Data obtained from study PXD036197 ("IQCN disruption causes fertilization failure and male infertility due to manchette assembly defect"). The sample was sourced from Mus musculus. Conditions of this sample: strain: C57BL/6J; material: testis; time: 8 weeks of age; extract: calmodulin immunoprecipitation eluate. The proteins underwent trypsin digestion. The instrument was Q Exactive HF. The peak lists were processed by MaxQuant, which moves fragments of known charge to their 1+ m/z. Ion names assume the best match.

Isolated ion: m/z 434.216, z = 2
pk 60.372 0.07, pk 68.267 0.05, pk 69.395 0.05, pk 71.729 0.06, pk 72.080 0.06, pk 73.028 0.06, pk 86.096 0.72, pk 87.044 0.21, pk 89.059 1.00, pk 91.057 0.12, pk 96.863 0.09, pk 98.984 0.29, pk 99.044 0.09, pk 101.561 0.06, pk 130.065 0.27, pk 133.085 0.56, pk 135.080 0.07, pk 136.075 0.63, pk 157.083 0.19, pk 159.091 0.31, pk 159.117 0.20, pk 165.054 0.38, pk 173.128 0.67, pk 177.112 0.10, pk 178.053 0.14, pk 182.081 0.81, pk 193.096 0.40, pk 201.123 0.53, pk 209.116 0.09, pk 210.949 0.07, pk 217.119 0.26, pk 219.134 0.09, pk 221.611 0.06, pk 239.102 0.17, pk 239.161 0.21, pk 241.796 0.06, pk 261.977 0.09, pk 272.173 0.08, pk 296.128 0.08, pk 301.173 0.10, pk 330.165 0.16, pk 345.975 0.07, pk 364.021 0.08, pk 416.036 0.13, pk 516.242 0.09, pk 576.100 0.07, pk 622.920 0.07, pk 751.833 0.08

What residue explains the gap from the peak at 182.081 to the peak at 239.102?
The gap is 57.021, which matches glycine (G), residue mass 57.021.

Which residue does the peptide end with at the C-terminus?
Tyrosine, i.e. Y.

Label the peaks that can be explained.
86.10 is immonium L/I, 136.08 is immonium Y, 159.09 is immonium W, 173.13 is a2, 182.08 is y1, 201.12 is b2, 239.10 is y2, 330.17 is b3, 516.24 is b4

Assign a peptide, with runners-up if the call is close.
SLEWIGY - 95%

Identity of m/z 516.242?
What appears at m/z 516.242 is b4, namely the first 4 residues (SLEW), charge 1+.

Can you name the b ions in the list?
b2, b3 and b4.